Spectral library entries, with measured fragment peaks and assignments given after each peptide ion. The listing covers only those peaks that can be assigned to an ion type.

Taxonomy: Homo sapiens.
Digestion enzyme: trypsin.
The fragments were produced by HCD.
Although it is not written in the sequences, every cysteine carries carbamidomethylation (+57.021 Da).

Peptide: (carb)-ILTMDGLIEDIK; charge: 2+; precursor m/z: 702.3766
    102.056/62 <immonium E>
    104.053/72 <immonium M>
    129.103/999 <a1>
    130.087/84 <y1-17>
    147.113/208 <y1>
    157.098/965 <b1>
    187.144/139 <int LT-28>
    197.129/52 <int LT-18>
    199.181/122 <int LI-28>
    201.124/78 <int DI-28>
    205.101/101 <int TM-28>
    215.140/152 <int LT>
    227.176/83 <int LI>
    229.119/51 <int DI>
    233.096/38 <int TM>
    242.187/51 <a2>
    243.134/44 <int IE>
    245.078/46 <int ED>
    260.197/260 <y2>
    270.182/469 <b2>
    286.141/93 <int DGL>
    348.123/80 <int TMD>
    353.219/349 <b3-18>
    358.161/109 <int IED>
    371.230/227 <b3>
    375.224/171 <y3>
    399.224/55 <int DGLI>
    417.181/50 <int MDGL>
    461.207/38 <int LTMD>
    484.259/42 <b4-18>
    486.256/55 <y4-18>
    504.268/244 <y4>
    615.328/47 <y11-18^2+>
    617.351/191 <y5>
    674.316/49 <b6>
    730.436/57 <y6>
    787.458/355 <y7>
    902.484/503 <y8>
    1033.525/374 <y9>
    1134.573/409 <y10>
    1144.558/45 <b10>
    1247.657/163 <y11>
Est. probability: 0.99

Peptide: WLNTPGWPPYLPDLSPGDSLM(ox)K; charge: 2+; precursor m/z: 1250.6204
    211.144/62 <int LP>
    216.098/108 <int NT>
    228.135/110 <int LN>
    272.174/222 <a2>
    300.171/149 <b2>
    341.160/210 <int PGW>
    414.215/169 <b3>
    471.260/188 <int PPYL>
    494.264/129 <y4>
    515.261/148 <b4>
    651.325/131 <b6-18>
    669.332/52 <b6>
    683.335/137 <int PPYLPD>
    699.369/279 <y7-64>
    726.355/129 <y13^2+>
    763.366/423 <y7>
    823.412/107 <y15^2+>
    827.420/129 <a7>
    837.408/325 <b7-18>
    838.396/451 <b7-17>
    850.400/182 <y8>
    855.415/312 <b7>
    963.484/198 <y9>
    1111.566/269 <y11-64>
    1175.559/432 <y11>
    1451.704/53 <y13>
    1581.819/660 <y15-64>
    1645.815/999 <y15>
Est. probability: 0.99

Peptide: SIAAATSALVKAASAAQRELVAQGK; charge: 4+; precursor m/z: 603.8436
    173.092/31 <int AT>
    173.128/999 <a2>
    183.112/81 <b2-18>
    200.139/404 <int KA>
    201.123/323 <b2>
    204.134/115 <y2>
    214.118/68 <int AAA>
    242.113/38 <int ATS-18>
    260.124/27 <int ATS>
    272.160/132 <b3>
    314.181/29 <y3-18>
    315.164/60 <y3-17>
    331.160/27 <int AATS>
    332.193/45 <y3>
    403.229/87 <y4>
    502.301/28 <y5>
    633.360/33 <y19^3+>
    633.694/45 <y19^3+ iso1>
    664.868/49 <y13^2+>
    667.041/60 <y20^3+>
    690.726/79 <y21^3+>
    700.383/119 <y14^2+>
    714.407/54 <y22^3+>
    738.082/57 <y23^3+>
    755.922/35 <y15-17^2+>
    764.433/202 <y15^2+>
    813.966/93 <y16^2+>
    870.505/101 <y17^2+>
    906.025/53 <y18^2+>
    949.538/74 <y19^2+>
    1000.075/40 <y20^2+>
    1099.614/31 <y10>
    1257.692/36 <y12>
    1328.724/35 <y13>
    1399.766/69 <y14>
Est. probability: 0.99